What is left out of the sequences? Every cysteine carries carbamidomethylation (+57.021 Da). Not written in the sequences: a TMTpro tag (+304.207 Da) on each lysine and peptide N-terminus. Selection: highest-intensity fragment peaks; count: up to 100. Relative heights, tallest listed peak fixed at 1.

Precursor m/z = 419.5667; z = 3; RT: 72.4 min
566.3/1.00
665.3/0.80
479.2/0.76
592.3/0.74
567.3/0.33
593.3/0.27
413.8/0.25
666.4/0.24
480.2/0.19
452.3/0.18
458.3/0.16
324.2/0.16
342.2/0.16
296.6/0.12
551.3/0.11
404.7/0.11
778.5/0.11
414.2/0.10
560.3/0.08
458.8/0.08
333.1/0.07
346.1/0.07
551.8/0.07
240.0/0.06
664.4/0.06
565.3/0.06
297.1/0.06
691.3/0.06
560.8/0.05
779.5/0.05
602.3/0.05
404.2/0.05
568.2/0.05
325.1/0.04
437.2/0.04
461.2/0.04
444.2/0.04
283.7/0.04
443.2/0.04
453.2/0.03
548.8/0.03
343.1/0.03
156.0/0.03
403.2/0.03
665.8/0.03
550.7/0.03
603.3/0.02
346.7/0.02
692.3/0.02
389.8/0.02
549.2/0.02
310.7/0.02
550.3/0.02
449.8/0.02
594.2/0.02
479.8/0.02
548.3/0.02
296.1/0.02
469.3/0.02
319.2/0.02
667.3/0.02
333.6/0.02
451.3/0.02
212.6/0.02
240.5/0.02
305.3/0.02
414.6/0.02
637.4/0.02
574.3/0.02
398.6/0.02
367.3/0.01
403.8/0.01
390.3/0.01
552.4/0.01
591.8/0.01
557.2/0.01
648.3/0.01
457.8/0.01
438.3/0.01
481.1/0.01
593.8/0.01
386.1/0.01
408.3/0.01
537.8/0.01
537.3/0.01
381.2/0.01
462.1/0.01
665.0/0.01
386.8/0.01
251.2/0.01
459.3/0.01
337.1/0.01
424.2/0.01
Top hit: FNVLHWH [high, 99%]
Molecular formula: C55[13C]7H86N14[15N]2O12 | Precursor mass error: -0.3 ppm | Matched intensity: 70% | Bonds covered: 6 of 6 | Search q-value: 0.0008 | Neutral mass: 1255.678 Da | Peptide ends: one end was not made by the enzyme
Explained peaks: 156.0: y(1), 296.6: y(4)++, 324.2: y(2)-H2O, 342.2: y(2), 346.1: y(5)++, 389.8: b(4)++, 403.2: y(6)++, 413.8: precursor-H2O+++, 452.3: b(1), 453.2: b(1) M+1, 458.3: b(5)++, 461.2: y(3)-H2O, 462.1: y(3)-H2O M+1, 479.2: y(3), 549.2: b(2)-NH3, 551.3: b(6)++, 566.3: b(2), 567.3: b(2) M+1, 592.3: y(4), 593.3: y(4) M+1, 665.3: b(3), 691.3: y(5), 692.3: y(5) M+1, 778.5: b(4), 779.5: b(4) M+1

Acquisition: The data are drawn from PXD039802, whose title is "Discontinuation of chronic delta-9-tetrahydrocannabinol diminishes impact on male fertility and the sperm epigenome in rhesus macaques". The material is from Macaca mulatta. The sample: run type: fraction series; material: seminal fluid; mixed conditions: pre-THC, moderate THC, heavy THC and post-discontinuation samples plus pooled reference. The protease here was trypsin. Instrument = Orbitrap Fusion. Fragment tolerance: 0.5 m/z.